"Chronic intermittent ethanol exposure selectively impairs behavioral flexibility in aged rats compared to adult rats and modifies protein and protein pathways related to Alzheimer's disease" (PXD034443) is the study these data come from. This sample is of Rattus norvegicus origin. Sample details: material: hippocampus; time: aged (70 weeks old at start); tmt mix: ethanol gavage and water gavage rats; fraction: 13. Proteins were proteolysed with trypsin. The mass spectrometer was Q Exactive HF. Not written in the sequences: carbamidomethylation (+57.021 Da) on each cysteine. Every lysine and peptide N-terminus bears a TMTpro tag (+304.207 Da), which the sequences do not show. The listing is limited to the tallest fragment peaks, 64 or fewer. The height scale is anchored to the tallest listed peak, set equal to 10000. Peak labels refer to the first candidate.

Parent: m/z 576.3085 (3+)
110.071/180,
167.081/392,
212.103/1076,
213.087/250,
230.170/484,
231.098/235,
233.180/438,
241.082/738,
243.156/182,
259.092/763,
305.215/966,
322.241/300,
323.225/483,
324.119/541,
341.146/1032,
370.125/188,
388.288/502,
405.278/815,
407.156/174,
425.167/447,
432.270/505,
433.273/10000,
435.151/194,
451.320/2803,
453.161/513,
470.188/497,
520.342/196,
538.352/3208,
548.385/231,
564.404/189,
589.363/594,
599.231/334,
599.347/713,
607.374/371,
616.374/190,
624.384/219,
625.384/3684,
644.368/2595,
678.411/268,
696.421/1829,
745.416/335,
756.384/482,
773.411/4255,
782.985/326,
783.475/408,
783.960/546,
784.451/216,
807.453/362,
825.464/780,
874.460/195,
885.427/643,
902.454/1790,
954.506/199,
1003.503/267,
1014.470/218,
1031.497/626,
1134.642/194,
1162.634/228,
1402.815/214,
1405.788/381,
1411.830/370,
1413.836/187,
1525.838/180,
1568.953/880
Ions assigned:
* 212.103 = int(PN)
* 231.098 = int(EE-28)
* 241.082 = int(EE-18)
* 259.092 = int(EE)
* 305.215 = cleaved tag
* 341.146 = int(PNE)
* 405.278 = a1
* 433.273 = b1
* 451.320 = y1
* 470.188 = int(PNEE)
* 520.342 = y2-18
* 538.352 = y2
* 599.231 = int(PNEEE)
* 607.374 = y3-18
* 616.374 = a3
* 625.384 = y3
* 644.368 = b3
* 678.411 = y4-18
* 696.421 = y4
* 745.416 = a4
* 756.384 = b4-17
* 773.411 = b4
* 807.453 = y5-18
* 825.464 = y5
* 874.460 = a5
* 885.427 = b5-17
* 902.454 = b5
* 954.506 = y6
* 1003.503 = a6
* 1014.470 = b6-17
* 1031.497 = b6
Sequences that fit:
1) QPNEEEASSK	99%
Elemental formula: C60[13C]14H121N15[15N]4O27; Monoisotopic mass: 1725.9030 Da; Share of listed intensity explained: 78%; From protein: Splicing factor 3A subunit 1 (Sf3a1, D3ZQM0); Taxon: Rattus norvegicus; Residues the ladder does not order: P2-N3